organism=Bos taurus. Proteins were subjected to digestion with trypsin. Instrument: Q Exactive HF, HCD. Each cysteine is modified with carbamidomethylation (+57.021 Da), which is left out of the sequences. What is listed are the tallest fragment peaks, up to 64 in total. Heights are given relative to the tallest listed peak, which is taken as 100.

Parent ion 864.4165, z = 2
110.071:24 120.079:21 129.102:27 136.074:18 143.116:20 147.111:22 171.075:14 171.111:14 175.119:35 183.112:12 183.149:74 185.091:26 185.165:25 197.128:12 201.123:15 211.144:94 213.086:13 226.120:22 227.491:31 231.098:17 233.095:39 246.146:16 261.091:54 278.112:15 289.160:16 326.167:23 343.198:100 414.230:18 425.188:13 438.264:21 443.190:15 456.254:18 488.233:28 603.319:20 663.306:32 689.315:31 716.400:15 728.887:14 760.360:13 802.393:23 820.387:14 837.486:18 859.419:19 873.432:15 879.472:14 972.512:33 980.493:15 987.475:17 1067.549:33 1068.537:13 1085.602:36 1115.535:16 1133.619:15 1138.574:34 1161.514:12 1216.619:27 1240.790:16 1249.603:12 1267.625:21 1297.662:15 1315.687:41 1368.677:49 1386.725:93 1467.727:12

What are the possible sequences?
1. EMVTEASTYLFHATK (confident)

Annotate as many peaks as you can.
110.071: H immonium | 120.079: F immonium | 129.102: y1-H2O | 136.074: Y immonium | 147.111: y1 | 233.095: a2 | 261.091: b2 | 443.190: b4-H2O | 456.254: y4 | 603.319: y5 | 716.400: y6 | 879.472: y7 | 1067.549: y9 | 1138.574: y10 | 1249.603: y11-H2O | 1267.625: y11 | 1368.677: y12 | 1467.727: y13

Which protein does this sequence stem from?
Calcium-activated chloride channel regulator 1 (P54281), residues 54 to 68; the same sequence is also encoded elsewhere (other genes: 6).

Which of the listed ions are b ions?
b2.